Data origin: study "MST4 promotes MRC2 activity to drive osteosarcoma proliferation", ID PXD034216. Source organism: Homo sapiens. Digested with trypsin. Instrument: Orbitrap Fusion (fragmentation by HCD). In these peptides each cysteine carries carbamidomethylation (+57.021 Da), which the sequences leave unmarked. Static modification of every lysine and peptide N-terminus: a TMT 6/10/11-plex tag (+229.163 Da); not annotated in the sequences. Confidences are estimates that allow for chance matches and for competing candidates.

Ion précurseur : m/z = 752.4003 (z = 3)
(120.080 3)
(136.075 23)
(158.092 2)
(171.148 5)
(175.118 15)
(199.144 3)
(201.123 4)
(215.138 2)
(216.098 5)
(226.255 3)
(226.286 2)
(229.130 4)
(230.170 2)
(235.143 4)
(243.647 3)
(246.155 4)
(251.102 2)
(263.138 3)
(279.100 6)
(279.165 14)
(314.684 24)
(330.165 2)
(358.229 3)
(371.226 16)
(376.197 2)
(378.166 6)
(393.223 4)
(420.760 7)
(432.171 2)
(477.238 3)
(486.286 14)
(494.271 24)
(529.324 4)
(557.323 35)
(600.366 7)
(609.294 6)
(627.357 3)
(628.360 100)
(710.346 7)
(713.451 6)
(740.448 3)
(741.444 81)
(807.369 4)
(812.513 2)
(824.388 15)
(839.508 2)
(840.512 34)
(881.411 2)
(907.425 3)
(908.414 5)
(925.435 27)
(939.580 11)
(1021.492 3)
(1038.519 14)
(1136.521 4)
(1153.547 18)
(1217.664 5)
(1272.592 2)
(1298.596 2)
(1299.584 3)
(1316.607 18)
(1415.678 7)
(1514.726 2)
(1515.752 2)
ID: GAQAAIVVYDITNTDTFAR (99%)
Molecular formula: C97[13C]4H160N25[15N]O32
Error: -0.3 ppm
Matched intensity: 84%
Backbone bonds with an ion: 17 of 18
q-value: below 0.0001
From protein: Ras-related protein Rab-5C (RAB5C, P51148)
Protein positions: 93-111
Species: Homo sapiens
Observed mass: 2254.179 Da
Order not shown by the fragments: G1-A2
Interpreted peaks:
ion	m/z
immonium F	120.080
immonium Y	136.075
y1-NH3	158.092
internal VV-CO	171.148
y1	175.118
internal VV	199.144
internal IT	215.138
internal TN	216.098
y2-NH3	229.130
tag ion	230.170
internal VY-CO	235.143
y2	246.155
internal VY	263.138
internal DIT	330.165
b2	358.229
y3-NH3	376.197
internal VYD	378.166
y3	393.223
internal TNTD	432.171
b3	486.286
y4	494.271
b4	557.323
a5	600.366
y5	609.294
b5	628.360
y6	710.346
a6	713.451
b6	741.444
y7-NH3	807.369
a7	812.513
y7	824.388
b7	840.512
y8-H2O	907.425
y8-NH3	908.414
y8	925.435
b8	939.580
y9-NH3	1021.492
y9	1038.519
y10-NH3	1136.521
y10	1153.547
b10	1217.664
y11-H2O	1298.596
y11-NH3	1299.584
y11	1316.607
y12	1415.678